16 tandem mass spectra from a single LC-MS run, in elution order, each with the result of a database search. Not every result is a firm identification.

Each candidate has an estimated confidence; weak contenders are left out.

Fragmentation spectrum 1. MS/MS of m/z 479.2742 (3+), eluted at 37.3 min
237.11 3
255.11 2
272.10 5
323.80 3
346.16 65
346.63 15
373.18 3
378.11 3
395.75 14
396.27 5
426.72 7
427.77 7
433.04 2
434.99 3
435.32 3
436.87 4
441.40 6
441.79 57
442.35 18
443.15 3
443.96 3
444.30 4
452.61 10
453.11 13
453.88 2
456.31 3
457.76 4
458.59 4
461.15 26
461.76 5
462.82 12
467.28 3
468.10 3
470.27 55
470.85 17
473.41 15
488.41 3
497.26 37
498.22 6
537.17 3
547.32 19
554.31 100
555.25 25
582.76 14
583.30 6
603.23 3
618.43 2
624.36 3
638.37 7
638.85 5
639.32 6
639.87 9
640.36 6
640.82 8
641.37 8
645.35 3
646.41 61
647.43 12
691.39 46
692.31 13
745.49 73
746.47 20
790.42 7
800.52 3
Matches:
1. [TMTpro]-AGGGVVHGPQPR: secure, 99%
Modifications: a TMTpro tag on the N-terminus
Calculated mass: 1434.8016 Da
Cleavages seen: 6 of 11
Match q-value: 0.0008
Matched peaks: 272.10 y2, 497.26 y4, 554.31 y5, 691.39 y6, 346.16 y6²⁺, 790.42 y7, 395.75 y7²⁺, 547.32 b4, 646.41 b5, 745.49 b6, 441.79 b7²⁺, 470.27 b8²⁺, 582.76 b10²⁺, 473.41 p-H2O³⁺, 498.22 y4+i, 555.25 y5+i, 647.43 b5+i, 692.31 y6+i, 746.47 b6+i

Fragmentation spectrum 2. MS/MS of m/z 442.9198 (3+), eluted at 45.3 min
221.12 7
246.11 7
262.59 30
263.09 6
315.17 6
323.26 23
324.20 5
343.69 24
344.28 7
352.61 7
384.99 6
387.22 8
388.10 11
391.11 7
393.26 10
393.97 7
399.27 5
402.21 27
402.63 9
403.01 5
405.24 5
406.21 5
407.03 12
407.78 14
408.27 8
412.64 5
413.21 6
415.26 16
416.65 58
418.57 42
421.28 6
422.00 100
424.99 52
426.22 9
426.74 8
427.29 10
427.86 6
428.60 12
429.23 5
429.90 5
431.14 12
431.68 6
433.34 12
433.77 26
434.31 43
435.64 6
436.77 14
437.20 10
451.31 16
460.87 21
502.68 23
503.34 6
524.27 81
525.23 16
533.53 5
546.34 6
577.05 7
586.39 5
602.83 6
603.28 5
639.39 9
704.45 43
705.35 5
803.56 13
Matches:
1. [TMTpro]-GALTGVPHDR: secure, 98%
Modifications: a TMTpro tag on the N-terminus
Calculated mass: 1325.7376 Da
Cleavages seen: 6 of 9
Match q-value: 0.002
Matched peaks: 427.29 y3, 524.27 y4, 262.59 y4²⁺, 433.34 b2, 546.34 b3, 704.45 b5, 803.56 b6, 402.21 b6²⁺, 577.05 b9²⁺, 415.26 b2-H2O, 393.26 b6-H2O²⁺, 437.20 p-H2O³⁺, 525.23 y4+i, 705.35 b5+i

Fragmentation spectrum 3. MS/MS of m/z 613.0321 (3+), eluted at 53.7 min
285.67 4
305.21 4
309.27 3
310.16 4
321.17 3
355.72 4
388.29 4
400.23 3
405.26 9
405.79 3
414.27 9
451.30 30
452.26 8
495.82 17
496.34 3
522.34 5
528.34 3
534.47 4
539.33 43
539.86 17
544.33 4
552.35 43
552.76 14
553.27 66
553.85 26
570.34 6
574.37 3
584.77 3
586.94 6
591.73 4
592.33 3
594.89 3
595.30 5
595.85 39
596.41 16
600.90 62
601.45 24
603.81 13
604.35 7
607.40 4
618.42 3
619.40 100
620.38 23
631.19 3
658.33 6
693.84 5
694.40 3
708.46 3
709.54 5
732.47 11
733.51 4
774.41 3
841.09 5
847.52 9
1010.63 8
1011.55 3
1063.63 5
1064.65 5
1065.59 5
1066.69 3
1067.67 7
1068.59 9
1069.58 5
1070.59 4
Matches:
1. K[TMTpro]HASVYDLPAK[TMTpro]: uncertain, 50%
2. [TMTpro]-KHASVYDLPAK[TMTpro]: uncertain, 45%
Localization is not certain.
Matched peaks (first sequence): 451.30 y1, 522.34 y2, 619.40 y3, 732.47 y4, 847.52 y5, 1010.63 y6, 570.34 b2, 285.67 b2²⁺, 321.17 b3²⁺, 414.27 b5²⁺, 495.82 b6²⁺, 553.27 b7²⁺, 658.33 b9²⁺, 552.35 b2-H2O, 600.90 b8-H2O²⁺, 405.26 a1 or b5-H2O²⁺, 452.26 y1+i, 620.38 y3+i, 733.51 y4+i, 1011.55 y6+i

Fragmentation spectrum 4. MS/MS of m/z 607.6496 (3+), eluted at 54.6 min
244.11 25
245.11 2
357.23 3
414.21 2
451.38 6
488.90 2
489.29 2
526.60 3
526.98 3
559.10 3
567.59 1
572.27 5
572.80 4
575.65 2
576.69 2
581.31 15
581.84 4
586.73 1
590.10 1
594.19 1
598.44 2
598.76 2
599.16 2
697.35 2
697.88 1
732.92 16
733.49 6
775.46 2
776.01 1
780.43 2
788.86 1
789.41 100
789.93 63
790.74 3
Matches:
1. [TMTpro]-WGAHAATADHAAIPQ: favoured, 70%
Matched peaks: 244.11 y2, 357.23 y3, 732.92 b12²⁺, 789.41 b13²⁺

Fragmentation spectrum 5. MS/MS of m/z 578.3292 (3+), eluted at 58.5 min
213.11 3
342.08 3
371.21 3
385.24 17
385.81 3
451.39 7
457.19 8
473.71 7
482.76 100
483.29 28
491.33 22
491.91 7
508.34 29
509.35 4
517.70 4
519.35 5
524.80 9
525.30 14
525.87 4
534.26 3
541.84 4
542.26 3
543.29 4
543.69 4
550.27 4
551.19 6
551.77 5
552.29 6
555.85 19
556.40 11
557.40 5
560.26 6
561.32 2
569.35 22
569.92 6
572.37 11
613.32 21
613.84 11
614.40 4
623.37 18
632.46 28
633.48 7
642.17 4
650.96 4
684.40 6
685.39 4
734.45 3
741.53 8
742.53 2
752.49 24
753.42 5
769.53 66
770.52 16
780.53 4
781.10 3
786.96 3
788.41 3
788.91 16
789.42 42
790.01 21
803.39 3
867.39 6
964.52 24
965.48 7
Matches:
1. [TMTpro]-LTLHPDEN[Deamidated]GK[TMTpro]: secure, 99%
Modifications: a TMTpro tag on the N-terminus, deamidation on N8 and a TMTpro tag on K10
Calculated mass: 1731.9652 Da
Cleavages seen: 8 of 9
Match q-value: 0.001
Matched peaks: 451.39 y1, 508.34 y2, 623.37 y3, 752.49 y4, 867.39 y5, 964.52 y6, 482.76 y6²⁺, 519.35 b2, 632.46 b3, 769.53 b4, 385.24 b4²⁺, 555.85 b7²⁺, 613.32 b8²⁺, 734.45 y4-H2O, 741.53 a4, 572.37 p-H2O³⁺, 509.35 y2+i, 633.48 b3+i, 753.42 y4+i, 770.52 b4+i, 965.48 y6+i

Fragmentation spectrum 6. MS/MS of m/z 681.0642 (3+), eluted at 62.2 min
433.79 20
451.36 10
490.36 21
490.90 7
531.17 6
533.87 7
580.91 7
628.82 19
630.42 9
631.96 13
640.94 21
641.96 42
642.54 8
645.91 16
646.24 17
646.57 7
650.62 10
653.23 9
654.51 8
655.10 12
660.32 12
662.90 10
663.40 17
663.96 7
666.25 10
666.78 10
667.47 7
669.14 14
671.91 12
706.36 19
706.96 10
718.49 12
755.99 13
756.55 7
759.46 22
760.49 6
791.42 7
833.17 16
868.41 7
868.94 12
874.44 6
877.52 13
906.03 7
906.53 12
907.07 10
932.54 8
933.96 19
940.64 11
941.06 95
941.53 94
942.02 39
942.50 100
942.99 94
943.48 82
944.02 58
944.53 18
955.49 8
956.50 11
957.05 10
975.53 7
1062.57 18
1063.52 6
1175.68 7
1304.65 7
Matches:
1. [TMTpro]-K[TMTpro]EISTDEVATAIR: secure, 99%
Modifications: a TMTpro tag on the N-terminus and a TMTpro tag on K1
Calculated mass: 2040.1712 Da
Cleavages seen: 11 of 12
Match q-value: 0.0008
Matched peaks: 531.17 y5, 630.42 y6, 759.46 y7, 874.44 y8, 975.53 y9, 1062.57 y10, 1175.68 y11, 1304.65 y12, 653.23 y12²⁺, 433.79 b2²⁺, 490.36 b3²⁺, 533.87 b4²⁺, 641.96 b6²⁺, 706.36 b7²⁺, 755.99 b8²⁺, 791.42 b9²⁺, 877.52 b11²⁺, 933.96 b12²⁺, 833.17 b10-H2O²⁺, 868.41 b11-H2O²⁺, 760.49 y7+i, 1063.52 y10+i

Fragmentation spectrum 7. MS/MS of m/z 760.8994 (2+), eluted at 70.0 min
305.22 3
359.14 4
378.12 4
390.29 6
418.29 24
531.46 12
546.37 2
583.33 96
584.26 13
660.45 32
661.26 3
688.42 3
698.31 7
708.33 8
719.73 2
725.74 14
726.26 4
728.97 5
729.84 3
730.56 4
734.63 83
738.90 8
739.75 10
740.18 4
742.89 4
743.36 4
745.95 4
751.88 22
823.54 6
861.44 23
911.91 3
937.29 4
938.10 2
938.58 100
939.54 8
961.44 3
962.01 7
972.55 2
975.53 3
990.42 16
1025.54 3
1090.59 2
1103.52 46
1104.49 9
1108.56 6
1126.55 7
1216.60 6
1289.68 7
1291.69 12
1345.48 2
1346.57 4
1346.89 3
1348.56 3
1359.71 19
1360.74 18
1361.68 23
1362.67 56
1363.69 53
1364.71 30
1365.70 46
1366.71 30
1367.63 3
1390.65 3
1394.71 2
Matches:
1. [TMTpro]-LLEYDSTYGR: secure, 99%
Modifications: a TMTpro tag on the N-terminus
Calculated mass: 1519.7843 Da
Cleavages seen: 9 of 9
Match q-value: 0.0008
Matched peaks: 583.33 y5, 698.31 y6, 861.44 y7, 990.42 y8, 1103.52 y9, 418.29 b1, 531.46 b2, 660.45 b3, 823.54 b4, 938.58 b5, 1025.54 b6, 1126.55 b7, 1289.68 b8, 1346.57 b9, 378.12 y3-NH3, 972.55 y8-H2O, 1108.56 b7-H2O, 390.29 a1, 751.88 p-H2O²⁺, 584.26 y5+i, 661.26 b3+i, 939.54 b5+i, 1104.49 y9+i

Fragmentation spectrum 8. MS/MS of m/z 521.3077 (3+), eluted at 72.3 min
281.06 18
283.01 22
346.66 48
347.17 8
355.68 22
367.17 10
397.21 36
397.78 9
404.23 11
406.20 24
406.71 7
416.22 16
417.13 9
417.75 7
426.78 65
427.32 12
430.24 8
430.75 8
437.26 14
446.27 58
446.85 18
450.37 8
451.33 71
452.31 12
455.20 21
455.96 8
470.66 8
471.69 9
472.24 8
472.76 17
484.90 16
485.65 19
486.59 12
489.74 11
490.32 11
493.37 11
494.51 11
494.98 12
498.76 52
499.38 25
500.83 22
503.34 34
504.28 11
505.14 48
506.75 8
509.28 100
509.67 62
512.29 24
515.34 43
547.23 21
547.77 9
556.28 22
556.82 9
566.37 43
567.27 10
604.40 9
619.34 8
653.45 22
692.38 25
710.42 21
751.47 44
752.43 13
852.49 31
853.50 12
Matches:
1. [TMTpro]-VISFTGSDK[TMTpro]: secure, 99%
Modifications: a TMTpro tag on the N-terminus and a TMTpro tag on K9
Calculated mass: 1560.9009 Da
Cleavages seen: 7 of 8
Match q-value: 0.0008
Matched peaks: 451.33 y1, 566.37 y2, 653.45 y3, 710.42 y4, 355.68 y4²⁺, 406.20 y5²⁺, 404.23 b1, 604.40 b3, 751.47 b4, 852.49 b5, 426.78 b5²⁺, 455.20 b6²⁺, 498.76 b7²⁺, 556.28 b8²⁺, 417.75 b5-H2O²⁺, 446.27 b6-H2O²⁺, 515.34 p-H2O³⁺, 452.31 y1+i, 567.27 y2+i, 752.43 b4+i, 853.50 b5+i

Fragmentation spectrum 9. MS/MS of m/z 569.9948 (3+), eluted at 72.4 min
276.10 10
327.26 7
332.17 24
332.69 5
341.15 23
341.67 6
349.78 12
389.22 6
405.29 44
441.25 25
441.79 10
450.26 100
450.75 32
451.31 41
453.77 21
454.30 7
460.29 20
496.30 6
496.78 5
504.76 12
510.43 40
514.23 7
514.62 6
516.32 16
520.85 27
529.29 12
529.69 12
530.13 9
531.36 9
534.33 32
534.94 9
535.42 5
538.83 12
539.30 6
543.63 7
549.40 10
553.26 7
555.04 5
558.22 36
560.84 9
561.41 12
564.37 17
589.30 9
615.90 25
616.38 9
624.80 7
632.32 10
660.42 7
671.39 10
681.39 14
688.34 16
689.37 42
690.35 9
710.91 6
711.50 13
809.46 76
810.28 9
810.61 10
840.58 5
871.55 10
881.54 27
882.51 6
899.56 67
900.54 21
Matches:
1. [TMTpro]-AASFQPLGTAATIR: secure, 99%
Modifications: a TMTpro tag on the N-terminus
Calculated mass: 1706.9640 Da
Cleavages seen: 9 of 13
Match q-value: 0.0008
Matched peaks: 389.22 y3, 460.29 y4, 531.36 y5, 632.32 y6, 689.37 y7, 899.56 y9, 450.26 y9²⁺, 534.33 b3, 681.39 b4, 809.46 b5, 405.29 b5²⁺, 510.43 b7²⁺, 538.83 b8²⁺, 589.30 b9²⁺, 624.80 b10²⁺, 660.42 b11²⁺, 710.91 b12²⁺, 671.39 y7-H2O, 881.54 y9-H2O, 516.32 b3-H2O, 615.90 b10-H2O²⁺, 690.35 y7+i, 810.28 b5+i, 900.54 y9+i

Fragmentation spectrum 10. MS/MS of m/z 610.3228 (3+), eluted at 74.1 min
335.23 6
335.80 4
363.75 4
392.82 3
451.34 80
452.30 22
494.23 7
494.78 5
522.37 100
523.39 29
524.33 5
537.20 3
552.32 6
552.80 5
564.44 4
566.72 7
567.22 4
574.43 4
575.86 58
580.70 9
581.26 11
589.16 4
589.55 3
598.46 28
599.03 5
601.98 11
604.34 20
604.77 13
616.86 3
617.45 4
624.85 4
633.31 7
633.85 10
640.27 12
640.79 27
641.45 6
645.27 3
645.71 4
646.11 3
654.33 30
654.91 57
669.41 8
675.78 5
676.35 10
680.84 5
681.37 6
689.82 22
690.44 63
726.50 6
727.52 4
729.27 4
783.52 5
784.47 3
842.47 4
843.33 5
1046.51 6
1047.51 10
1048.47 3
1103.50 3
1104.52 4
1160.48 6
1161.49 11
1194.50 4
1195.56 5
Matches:
1. IDHYAEIGFGGFAK[TMTpro]: secure, 99%
Modifications: a TMTpro tag on K14
Calculated mass: 1827.9480 Da
Cleavages seen: 7 of 13
Matched peaks: 451.34 y1, 522.37 y2, 669.41 y3, 726.50 y4, 783.52 y5, 729.27 b6, 842.47 b7, 1046.51 b9, 1103.50 b10, 552.32 b10²⁺, 1160.48 b11, 581.26 b11²⁺, 654.33 b12²⁺, 689.82 b13²⁺, 604.34 p-H2O³⁺, 452.30 y1+i, 523.39 y2+i, 727.52 y4+i, 784.47 y5+i

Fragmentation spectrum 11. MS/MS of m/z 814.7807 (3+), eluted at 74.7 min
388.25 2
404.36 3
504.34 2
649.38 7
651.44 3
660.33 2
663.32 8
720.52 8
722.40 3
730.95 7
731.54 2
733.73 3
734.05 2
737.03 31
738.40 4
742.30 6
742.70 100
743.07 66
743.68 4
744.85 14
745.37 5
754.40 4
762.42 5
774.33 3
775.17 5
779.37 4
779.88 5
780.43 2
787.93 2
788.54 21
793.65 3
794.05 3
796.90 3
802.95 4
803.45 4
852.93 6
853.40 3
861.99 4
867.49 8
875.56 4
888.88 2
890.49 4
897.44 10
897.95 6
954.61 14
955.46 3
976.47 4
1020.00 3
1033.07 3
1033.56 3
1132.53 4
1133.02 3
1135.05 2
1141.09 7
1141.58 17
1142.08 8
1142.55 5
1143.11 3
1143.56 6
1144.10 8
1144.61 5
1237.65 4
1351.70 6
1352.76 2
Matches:
1. [TMTpro]-VSGDVLTFNGGHSFAK[TMTpro]PT: secure, 99%
Modifications: a TMTpro tag on the N-terminus and a TMTpro tag on K16
Calculated mass: 2441.3200 Da
Cleavages seen: 13 of 17
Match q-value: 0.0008
Matched peaks: 649.38 y3, 720.52 y4, 867.49 y5, 954.61 y6, 660.33 y10²⁺, 734.05 y11²⁺, 890.49 y14²⁺, 1020.00 y17²⁺, 404.36 b1, 663.32 b4, 762.42 b5, 875.56 b6, 1237.65 b9, 1351.70 b11, 744.85 b12²⁺, 788.54 b13²⁺, 861.99 b14²⁺, 897.44 b15²⁺, 742.70 b16³⁺, 955.46 y6+i, 1352.76 b11+i

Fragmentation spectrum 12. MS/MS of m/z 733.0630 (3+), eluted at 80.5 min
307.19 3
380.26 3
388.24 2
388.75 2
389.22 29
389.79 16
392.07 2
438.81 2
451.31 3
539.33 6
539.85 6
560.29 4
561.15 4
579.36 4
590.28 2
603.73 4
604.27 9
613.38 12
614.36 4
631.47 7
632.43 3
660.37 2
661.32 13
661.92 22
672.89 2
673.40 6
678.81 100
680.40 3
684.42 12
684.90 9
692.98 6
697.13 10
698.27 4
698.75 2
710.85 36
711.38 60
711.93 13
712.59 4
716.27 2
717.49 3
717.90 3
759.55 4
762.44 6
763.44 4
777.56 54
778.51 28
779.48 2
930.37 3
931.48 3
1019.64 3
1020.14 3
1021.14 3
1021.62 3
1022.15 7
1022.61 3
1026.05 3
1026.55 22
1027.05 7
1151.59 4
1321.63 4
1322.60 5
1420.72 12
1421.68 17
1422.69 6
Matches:
1. [TMTpro]-WVGDPAFEDVPTK[TMTpro]Q: secure, 99%
Modifications: a TMTpro tag on the N-terminus and a TMTpro tag on K13
Calculated mass: 2196.1712 Da
Cleavages seen: 10 of 13
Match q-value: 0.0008
Matched peaks: 579.36 y2, 680.40 y3, 777.56 y4, 389.22 y4²⁺, 590.28 b2, 762.44 b4, 930.37 b6, 539.33 b7²⁺, 604.27 b8²⁺, 1321.63 b9, 1420.72 b10, 710.85 b10²⁺, 1026.55 b13²⁺, 778.51 y4+i

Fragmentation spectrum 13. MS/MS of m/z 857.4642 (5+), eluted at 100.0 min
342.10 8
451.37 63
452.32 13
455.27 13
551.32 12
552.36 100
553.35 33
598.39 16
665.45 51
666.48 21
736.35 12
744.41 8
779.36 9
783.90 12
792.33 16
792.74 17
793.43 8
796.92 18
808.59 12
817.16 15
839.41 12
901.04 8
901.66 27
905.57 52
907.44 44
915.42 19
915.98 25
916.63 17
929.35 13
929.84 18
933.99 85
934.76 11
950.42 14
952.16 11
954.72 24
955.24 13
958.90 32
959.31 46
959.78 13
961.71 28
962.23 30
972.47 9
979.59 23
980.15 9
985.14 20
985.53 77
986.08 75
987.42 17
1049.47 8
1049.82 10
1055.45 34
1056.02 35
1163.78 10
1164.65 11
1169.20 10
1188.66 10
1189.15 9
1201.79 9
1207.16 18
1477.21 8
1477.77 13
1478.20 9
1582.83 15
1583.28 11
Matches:
1. [TMTpro]-SFLTYIASEDGQN[Deamidated]VLK[TMTpro]DNDYAPIPDEIITK[TMTpro]: outside chance, 30%
2. [TMTpro]-SFLTYIASEDGQNVLK[TMTpro]DNDYAPIPDEIITK[TMTpro] at M+1: outside chance, 30%
3. [TMTpro]-SFLTYIASEDGQ[Deamidated]NVLK[TMTpro]DNDYAPIPDEIITK[TMTpro]: outside chance, 10%
4. [TMTpro]-SFLTYIASEDGQNVLK[TMTpro]DN[Deamidated]DYAPIPDEIITK[TMTpro]: outside chance, 5%
Matched peaks (first sequence): 451.37 y1, 552.36 y2, 665.45 y3, 907.44 y5, 954.72 y14²⁺, 972.47 b15²⁺, 1188.66 b16²⁺, 1477.77 b21²⁺, 1582.83 b23²⁺, 452.32 y1+i, 553.35 y2+i, 666.48 y3+i

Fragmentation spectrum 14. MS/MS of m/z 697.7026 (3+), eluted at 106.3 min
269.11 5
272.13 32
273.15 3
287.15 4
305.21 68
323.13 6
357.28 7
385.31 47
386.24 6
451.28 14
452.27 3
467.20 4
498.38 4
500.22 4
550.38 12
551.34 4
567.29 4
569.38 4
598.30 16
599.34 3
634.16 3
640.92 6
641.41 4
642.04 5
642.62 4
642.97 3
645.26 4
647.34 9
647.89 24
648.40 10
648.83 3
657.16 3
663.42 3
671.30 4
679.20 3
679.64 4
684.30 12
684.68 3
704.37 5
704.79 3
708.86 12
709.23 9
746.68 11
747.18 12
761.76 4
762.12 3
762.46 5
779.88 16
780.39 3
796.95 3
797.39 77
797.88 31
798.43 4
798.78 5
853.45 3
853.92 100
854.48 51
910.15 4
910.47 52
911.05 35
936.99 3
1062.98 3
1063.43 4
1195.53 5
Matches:
1. [TMTpro]-DFEPSAEDVLDALLPR: secure, 99%
Modifications: a TMTpro tag on the N-terminus
Calculated mass: 2090.0856 Da
Cleavages seen: 8 of 15
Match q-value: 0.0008
Matched peaks: 272.13 y2, 385.31 y3, 498.38 y4, 569.38 y5, 684.30 y6, 567.29 b2, 1195.53 b8, 598.30 b8²⁺, 647.89 b9²⁺, 704.37 b10²⁺, 797.88 b12²⁺, 853.92 b13²⁺, 910.47 b14²⁺, 780.39 y7-NH3, 386.24 y3+i

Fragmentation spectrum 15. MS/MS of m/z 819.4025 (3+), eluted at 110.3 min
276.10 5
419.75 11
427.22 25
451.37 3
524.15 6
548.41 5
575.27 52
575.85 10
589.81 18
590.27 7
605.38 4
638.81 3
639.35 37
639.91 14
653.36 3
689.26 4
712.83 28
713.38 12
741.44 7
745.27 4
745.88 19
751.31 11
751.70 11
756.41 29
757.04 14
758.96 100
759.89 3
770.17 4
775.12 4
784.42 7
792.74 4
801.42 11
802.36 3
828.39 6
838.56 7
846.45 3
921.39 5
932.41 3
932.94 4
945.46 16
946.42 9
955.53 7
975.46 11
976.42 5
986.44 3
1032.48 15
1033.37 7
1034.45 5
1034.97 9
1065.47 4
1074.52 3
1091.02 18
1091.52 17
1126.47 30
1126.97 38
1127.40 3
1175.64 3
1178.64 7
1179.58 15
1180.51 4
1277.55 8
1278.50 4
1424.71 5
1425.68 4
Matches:
1. [TMTpro]-SEDGEVSGLVFSPDSAWLAW: probable, 90%
Modifications: a TMTpro tag on the N-terminus
Calculated mass: 2455.1868 Da
Cleavages seen: 10 of 19
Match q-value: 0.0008
Matched peaks: 276.10 y2, 575.27 y4, 945.46 y8, 1032.48 y9, 1179.58 y10, 921.39 b6, 1065.47 b8, 1178.64 b9, 589.81 b9²⁺, 1277.55 b10, 639.35 b10²⁺, 1424.71 b11, 712.83 b11²⁺, 756.41 b12²⁺, 1034.97 b17²⁺, 1091.02 b18²⁺, 1126.97 b19²⁺, 932.41 b16-H2O²⁺, 946.42 y8+i, 1033.37 y9+i, 1180.51 y10+i, 1425.68 b11+i

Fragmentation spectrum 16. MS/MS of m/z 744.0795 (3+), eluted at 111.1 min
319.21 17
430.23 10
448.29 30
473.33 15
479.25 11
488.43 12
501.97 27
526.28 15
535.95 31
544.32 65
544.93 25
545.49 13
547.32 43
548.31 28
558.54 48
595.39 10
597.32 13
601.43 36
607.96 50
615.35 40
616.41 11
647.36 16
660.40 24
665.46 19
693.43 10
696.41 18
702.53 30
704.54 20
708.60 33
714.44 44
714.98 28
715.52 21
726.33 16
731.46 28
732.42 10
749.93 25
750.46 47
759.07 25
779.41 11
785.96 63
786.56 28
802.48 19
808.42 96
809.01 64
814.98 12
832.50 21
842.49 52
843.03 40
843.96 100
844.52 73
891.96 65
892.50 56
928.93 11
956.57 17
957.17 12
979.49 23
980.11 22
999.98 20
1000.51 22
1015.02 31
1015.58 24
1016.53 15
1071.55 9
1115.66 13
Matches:
1. [TMTpro]-VNEINTLLDSLVAPAANAT: uncertain, 60%
Matched peaks: 544.32 y6, 615.35 y7, 714.44 y8, 647.36 b3, 702.53 b10²⁺, 759.07 b11²⁺, 808.42 b12²⁺, 843.96 b13²⁺, 892.50 b14²⁺, 430.23 y5-NH3, 526.28 y6-H2O, 597.32 y7-H2O, 696.41 y8-H2O, 1071.55 b7-NH3, 693.43 b10-H2O²⁺, 616.41 y7+i

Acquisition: The origin of the sample is Streptomyces formicae. The study examines how the formicamycin biosynthetic gene cluster in Streptomyces formicae is regulated by its pathway-specific regulators, including the redox-sensitive MarR-family repressor ForJ. Whole-cell proteomics compared wild type with a forJ deletion mutant grown on solid medium, using TMT16plex multiplexing with high-pH reversed-phase fractionation. Experimental condition: material: whole-cell biomass; medium: SFM agar; time: 5 days growth. Digestion was done with trypsin. These are CID spectra acquired on Orbitrap Eclipse. Fragments were measured at unit resolution, so match them within 0.5 m/z.